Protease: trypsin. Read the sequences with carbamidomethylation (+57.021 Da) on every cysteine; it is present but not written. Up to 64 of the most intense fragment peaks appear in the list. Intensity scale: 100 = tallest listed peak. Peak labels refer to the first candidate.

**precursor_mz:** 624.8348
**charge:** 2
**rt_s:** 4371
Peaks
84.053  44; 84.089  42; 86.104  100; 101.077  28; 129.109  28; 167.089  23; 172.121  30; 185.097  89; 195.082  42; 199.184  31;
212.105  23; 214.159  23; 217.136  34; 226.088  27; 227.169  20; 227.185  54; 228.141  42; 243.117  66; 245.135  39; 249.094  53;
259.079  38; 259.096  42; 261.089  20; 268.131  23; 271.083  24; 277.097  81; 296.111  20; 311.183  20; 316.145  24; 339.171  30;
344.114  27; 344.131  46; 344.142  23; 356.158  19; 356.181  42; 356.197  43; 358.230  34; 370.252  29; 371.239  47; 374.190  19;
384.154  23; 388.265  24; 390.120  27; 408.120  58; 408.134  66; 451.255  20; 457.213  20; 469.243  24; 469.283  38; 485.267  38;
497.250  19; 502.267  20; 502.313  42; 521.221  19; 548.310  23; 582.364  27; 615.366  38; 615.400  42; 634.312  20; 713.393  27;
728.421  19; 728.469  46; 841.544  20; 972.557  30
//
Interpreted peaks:
388.27,y3
502.31,y4
615.37,y5
728.47,y6
841.54,y7
972.56,y8
408.12,b3
521.22,b4
634.31,b5
370.25,y3-H2O
371.24,y3-NH3
485.27,y4-NH3
259.08,b2-H2O
344.13,b3-CH4SO
390.12,b3-H2O
457.21,b4-CH4SO
249.09,a2
356.20,int(LNQ)
469.28,int(ILNQ)
Peptide: M[Oxidation]EMIILNQIK (likely) or MEM[Oxidation]IILNQIK (unlikely)
Localization is not certain.
Protein: Phosphoenolpyruvate synthase (ppsA, P56070)
Position in protein: 521-530
Species: Helicobacter pylori
Observed mass: 1247.655 Da